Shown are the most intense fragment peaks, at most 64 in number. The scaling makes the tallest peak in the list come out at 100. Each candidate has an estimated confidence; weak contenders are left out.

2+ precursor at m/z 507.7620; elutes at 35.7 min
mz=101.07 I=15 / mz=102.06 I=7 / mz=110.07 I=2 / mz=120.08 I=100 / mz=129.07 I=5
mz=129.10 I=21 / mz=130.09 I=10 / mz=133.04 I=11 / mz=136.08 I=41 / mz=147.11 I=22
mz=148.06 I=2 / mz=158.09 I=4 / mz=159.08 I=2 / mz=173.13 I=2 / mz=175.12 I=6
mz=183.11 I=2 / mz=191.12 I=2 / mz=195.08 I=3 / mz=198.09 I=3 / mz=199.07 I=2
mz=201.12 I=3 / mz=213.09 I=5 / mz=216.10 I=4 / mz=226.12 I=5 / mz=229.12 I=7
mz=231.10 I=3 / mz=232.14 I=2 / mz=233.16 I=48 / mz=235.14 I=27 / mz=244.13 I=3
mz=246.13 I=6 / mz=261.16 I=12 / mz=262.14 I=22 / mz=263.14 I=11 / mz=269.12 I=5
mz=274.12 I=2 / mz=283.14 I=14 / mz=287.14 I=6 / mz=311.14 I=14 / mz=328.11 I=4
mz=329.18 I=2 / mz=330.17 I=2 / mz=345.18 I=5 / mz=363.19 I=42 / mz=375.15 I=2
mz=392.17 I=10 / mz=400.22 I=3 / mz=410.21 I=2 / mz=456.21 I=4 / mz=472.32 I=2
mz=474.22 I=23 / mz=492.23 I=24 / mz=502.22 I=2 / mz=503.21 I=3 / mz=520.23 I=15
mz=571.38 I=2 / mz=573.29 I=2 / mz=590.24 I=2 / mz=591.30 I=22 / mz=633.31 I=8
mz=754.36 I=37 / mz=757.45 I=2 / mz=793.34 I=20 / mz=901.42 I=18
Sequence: IFYVETDK
Match confidence: almost certain, 99%
Could also be: none close
Modifications: none
Calculated monoisotopic mass: 1013.5070 Da
Error: +2.4 ppm
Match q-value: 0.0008
Source protein: Ion-translocating oxidoreductase complex subunit B (rnfB, S5ZVM8)
Measured neutral mass: 1013.509 Da
Peak identities: 102.06 [imm. E], 120.08 [imm. F], 129.10 [y1-H2O], 130.09 [y1-NH3], 136.08 [imm. Y], 147.11 [y1], 201.12 [internal VE-CO], 213.09 [internal ET-H2O], 229.12 [internal VE], 231.10 [internal ET], 233.16 [a2], 235.14 [internal YV-CO], 244.13 [y2-H2O], 261.16 [b2], 262.14 [y2], 263.14 [internal YV], 283.14 [internal FY-CO], 311.14 [internal FY], 330.17 [internal VET], 345.18 [y3-H2O], 363.19 [y3], 410.21 [internal FYV], 474.22 [y4-H2O], 492.23 [y4], 573.29 [y5-H2O], 591.30 [y5], 754.36 [y6], 901.42 [y7]

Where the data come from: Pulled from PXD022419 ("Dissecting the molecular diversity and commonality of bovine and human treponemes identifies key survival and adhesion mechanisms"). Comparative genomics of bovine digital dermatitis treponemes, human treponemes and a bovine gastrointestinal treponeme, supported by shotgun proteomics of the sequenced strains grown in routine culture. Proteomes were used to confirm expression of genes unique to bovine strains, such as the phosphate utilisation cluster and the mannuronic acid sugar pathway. The sample: organism: Treponema pedis; material: cell pellet. Enzyme used for proteolysis: trypsin. What were the spectra measured on? Q Exactive.